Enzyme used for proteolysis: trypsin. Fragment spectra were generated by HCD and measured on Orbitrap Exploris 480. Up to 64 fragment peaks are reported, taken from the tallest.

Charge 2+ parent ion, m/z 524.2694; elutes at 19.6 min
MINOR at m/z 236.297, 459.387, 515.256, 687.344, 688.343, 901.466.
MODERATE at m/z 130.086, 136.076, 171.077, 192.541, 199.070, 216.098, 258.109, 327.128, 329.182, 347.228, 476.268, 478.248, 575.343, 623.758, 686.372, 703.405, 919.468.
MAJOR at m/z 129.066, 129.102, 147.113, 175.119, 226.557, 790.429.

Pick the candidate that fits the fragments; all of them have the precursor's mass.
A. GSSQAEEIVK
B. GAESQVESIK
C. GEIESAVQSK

Pick B, GAESQVESIK.

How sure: secure
Peaks accounted for: b2 at 129.066 | y1-H2O at 129.102 | y1-NH3 at 130.086 | y1 at 147.113 | internal SQ at 216.098 | b3 at 258.109 | b4-H2O at 327.128 | y3 at 347.228 | y4 at 476.268 | parent-H2O 2+ at 515.256 | y5 at 575.343 | y6-NH3 at 686.372 | y6 at 703.405 | y7 at 790.429 | y8-H2O at 901.466 | y8 at 919.468